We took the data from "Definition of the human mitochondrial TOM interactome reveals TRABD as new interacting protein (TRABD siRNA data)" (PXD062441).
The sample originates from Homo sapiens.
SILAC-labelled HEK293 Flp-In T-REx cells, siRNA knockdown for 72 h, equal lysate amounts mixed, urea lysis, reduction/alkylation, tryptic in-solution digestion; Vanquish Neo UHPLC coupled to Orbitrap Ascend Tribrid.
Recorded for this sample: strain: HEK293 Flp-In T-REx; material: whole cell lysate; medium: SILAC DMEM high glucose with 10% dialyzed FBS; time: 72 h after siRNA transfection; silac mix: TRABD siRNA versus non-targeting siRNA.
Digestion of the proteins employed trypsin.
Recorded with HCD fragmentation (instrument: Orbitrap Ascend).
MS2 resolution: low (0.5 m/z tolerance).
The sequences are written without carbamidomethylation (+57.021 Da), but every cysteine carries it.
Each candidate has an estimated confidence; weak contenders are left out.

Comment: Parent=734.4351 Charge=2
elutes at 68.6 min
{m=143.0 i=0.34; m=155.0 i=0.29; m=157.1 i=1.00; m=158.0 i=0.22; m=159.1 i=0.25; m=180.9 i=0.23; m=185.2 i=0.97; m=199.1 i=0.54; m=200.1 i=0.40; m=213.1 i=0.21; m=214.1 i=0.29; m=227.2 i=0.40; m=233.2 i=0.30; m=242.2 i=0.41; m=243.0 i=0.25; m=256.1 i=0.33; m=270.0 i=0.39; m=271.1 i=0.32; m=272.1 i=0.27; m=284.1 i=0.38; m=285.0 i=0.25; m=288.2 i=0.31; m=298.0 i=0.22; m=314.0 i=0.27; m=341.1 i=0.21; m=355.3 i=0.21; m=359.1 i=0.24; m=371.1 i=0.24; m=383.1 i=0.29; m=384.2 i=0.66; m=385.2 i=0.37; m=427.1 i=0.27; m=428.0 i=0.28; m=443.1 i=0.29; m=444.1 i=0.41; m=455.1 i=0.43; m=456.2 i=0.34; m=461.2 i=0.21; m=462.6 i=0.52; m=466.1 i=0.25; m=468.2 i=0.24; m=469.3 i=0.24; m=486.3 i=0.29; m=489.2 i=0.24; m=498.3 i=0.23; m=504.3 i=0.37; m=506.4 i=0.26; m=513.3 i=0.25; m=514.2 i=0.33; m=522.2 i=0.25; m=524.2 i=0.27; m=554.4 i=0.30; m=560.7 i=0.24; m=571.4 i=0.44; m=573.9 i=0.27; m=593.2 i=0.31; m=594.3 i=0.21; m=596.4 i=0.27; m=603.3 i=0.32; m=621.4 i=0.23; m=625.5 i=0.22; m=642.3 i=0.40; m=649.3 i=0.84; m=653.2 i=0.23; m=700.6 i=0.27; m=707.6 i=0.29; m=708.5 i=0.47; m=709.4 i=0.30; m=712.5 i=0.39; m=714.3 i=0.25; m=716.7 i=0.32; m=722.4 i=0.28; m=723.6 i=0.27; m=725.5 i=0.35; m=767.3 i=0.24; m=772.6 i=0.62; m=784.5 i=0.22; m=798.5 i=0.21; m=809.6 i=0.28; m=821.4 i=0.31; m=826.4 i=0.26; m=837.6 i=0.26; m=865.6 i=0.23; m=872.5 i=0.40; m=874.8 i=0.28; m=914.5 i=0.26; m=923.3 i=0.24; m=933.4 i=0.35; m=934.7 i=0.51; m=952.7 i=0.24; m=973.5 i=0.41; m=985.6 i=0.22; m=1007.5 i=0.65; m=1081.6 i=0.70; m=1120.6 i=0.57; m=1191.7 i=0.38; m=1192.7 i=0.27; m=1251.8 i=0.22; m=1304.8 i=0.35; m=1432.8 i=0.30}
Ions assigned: [(155.0, "y1"), (284.1, "y2"), (468.2, "y4"), (872.5, "y7"), (985.6, "y8"), (242.2, "b2"), (355.3, "b3"), (466.1, "b4-NH3"), (214.1, "a2"), (596.4, "y5 or b5"), (725.5, "precursor-H2O++")]
Proposed peptides:
1. QLLQLYLQALEK(+8.01) [likely, 75%]